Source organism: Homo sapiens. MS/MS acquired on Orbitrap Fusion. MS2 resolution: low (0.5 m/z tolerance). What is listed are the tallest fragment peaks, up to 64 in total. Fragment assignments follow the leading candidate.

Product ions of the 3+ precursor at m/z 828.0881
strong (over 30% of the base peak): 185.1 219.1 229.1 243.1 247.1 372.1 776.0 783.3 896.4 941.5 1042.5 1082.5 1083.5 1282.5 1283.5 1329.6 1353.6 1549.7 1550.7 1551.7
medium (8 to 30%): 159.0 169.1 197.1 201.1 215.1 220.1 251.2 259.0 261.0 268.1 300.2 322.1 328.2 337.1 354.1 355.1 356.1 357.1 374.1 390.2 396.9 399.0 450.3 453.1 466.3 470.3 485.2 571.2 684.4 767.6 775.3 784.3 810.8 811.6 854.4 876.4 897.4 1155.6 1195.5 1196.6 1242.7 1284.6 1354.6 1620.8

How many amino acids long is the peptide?
Number of residues: 21.

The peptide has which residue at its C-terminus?
Residue: arginine (R).

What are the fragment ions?
185.1 = y1 +R(+10) | 322.1 = y2 +H | 453.1 = y3 +M | 783.3 = y6 +SQD | 896.4 = y7 +L | 1082.5 = y8 +W | 1195.5 = y9 +I | 1282.5 = y10 +S | 1353.6 = y11 +A | 485.2 = y12 3+ +V | 1549.7 = y13 +P | 775.3 = y13 2+ | 1620.8 = y14 +A | 810.8 = y14 2+ | 876.4 = y15 2+ +M | 247.1 = b2 +VF | 229.1 = b2-H2O | 219.1 = a2 | 159.0 = imm W | 784.3 = y6 isotope | 897.4 = y7 isotope | 1083.5 = y8 isotope | 1196.6 = y9 isotope | 1283.5 = y10 isotope | 1354.6 = y11 isotope | 1550.7 = y13 isotope

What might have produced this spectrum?
VFLEELMAPVASIWLSQDMHR(+10)
Estimated probability: 99%
Close rivals: none close

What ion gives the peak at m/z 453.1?
The m/z 453.1 peak is y3, meaning the last 3 residues (MHR), charge 1+.